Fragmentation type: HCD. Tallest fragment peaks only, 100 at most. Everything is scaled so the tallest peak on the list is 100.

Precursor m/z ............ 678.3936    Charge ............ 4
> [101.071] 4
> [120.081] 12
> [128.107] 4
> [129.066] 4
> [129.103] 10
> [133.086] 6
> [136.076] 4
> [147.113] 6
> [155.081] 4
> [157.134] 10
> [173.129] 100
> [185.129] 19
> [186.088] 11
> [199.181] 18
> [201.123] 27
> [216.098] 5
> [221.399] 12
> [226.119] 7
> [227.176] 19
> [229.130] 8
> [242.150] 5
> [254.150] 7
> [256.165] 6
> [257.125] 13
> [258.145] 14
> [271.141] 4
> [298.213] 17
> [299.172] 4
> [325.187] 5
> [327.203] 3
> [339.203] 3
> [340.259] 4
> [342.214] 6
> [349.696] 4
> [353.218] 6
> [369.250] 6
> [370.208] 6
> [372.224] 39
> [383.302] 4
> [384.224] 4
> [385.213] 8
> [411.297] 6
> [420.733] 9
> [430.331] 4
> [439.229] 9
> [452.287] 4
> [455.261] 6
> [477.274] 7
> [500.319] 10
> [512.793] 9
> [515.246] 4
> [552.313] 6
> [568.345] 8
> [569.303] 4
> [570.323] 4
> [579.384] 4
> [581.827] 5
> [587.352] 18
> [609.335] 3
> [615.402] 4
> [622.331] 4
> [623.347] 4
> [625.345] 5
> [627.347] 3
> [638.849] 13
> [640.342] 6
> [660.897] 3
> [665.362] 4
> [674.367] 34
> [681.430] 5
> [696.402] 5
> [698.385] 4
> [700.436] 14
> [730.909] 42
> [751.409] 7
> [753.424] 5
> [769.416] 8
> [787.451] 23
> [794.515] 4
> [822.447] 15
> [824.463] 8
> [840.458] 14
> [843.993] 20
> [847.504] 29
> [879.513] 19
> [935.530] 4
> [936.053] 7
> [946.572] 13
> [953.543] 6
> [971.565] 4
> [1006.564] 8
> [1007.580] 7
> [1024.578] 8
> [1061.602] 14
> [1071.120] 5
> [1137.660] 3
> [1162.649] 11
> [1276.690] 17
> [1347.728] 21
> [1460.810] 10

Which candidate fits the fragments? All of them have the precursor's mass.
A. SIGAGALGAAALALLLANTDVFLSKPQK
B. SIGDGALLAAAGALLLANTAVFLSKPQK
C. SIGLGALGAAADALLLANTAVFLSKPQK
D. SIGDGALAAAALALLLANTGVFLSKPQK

Answer: A

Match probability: 0.99
Explained peaks: {"101.071": "Q immonium", "120.081": "F immonium", "129.066": "internal GA", "129.103": "y1-H2O", "147.113": "y1", "157.134": "internal AL-CO", "173.129": "a2", "185.129": "internal AL", "186.088": "internal AN", "199.181": "internal LL-CO", "201.123": "b2", "216.098": "internal NT", "226.119": "internal PQ", "227.176": "internal LL", "242.150": "y4-NH3^2", "256.165": "internal AAL", "257.125": "internal GAGA", "258.145": "b3", "271.141": "internal GAAA", "298.213": "internal LAL", "299.172": "internal LAN", "327.203": "internal AAAL", "340.259": "internal LLL", "369.250": "internal ALAL", "372.224": "y3", "411.297": "internal LALL", "439.229": "b6-H2O", "500.319": "y4", "552.313": "b7-H2O", "570.323": "b7", "581.827": "y10^2", "587.352": "y5", "609.335": "b8-H2O", "627.347": "b8", "638.849": "y11^2", "665.362": "y12-H2O^2", "674.367": "y12^2", "698.385": "b9", "700.436": "y6", "730.909": "y13^2", "751.409": "b10-H2O", "769.416": "b10", "787.451": "y14^2", "822.447": "b11-H2O", "840.458": "b11", "843.993": "y15^2", "847.504": "y7", "879.513": "y16^2", "935.530": "b12-H2O", "936.053": "y17^2", "946.572": "y8", "953.543": "b12", "971.565": "y18^2", "1006.564": "b13-H2O", "1024.578": "b13", "1061.602": "y9", "1071.120": "y21^2", "1137.660": "b14", "1162.649": "y10", "1276.690": "y11", "1347.728": "y12", "1460.810": "y13"}